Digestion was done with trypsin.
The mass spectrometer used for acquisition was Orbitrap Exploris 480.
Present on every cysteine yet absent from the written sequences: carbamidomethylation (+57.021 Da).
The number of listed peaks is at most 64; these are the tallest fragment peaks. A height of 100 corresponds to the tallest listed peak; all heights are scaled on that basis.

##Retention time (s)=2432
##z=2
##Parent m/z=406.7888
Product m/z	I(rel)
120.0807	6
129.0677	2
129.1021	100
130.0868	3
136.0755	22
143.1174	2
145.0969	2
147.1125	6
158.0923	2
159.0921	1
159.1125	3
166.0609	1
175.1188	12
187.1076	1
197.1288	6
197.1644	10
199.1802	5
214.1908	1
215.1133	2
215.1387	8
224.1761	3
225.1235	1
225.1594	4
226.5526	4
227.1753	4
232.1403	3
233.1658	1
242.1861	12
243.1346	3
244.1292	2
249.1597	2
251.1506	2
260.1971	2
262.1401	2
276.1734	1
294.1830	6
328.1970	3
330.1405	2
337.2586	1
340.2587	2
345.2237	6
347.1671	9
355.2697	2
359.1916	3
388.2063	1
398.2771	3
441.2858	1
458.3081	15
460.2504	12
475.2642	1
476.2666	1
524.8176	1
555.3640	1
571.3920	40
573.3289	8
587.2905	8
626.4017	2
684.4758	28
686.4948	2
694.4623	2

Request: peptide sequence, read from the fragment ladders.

The precursor appears at m/z 406.7888 with charge 2+; its neutral mass is 811.563 Da.

y series, reading in from the C-terminus, initial value water plus a proton (19.018):
y1 175.1188: +156.1010 = R
y2 232.1403: +57.0215 = G
y3 345.2237: +113.0834 = L/I
y4 458.3081: +113.0844 = L/I
y5 571.3920: +113.0839 = L/I
y6 684.4758: +113.0838 = L/I
Delta (MH+ - last y): 128.09 = K

b series, read from the N-terminus, starting from a proton (1.007):
b2 242.1861: +241.1788 = a gap that could be K + L/I
b3 355.2697: +113.0836 = L/I

Calculated mass 811.564 Da; matched peptide KLILLGR. Caveat: nothing in these steps tells L from I.

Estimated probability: 0.99
What each peak is: [(158.0923, "y1-NH3"), (175.1188, "y1"), (214.1908, "a2"), (215.1133, "y2-NH3"), (224.1761, "b2-H2O"), (225.1594, "b2-NH3"), (232.1403, "y2"), (242.1861, "b2"), (328.1970, "y3-NH3"), (337.2586, "b3-H2O"), (340.2587, "internal LIL"), (345.2237, "y3"), (355.2697, "b3"), (398.2771, "precursor-NH3(2+)"), (441.2858, "y4-NH3"), (458.3081, "y4"), (571.3920, "y5"), (684.4758, "y6")]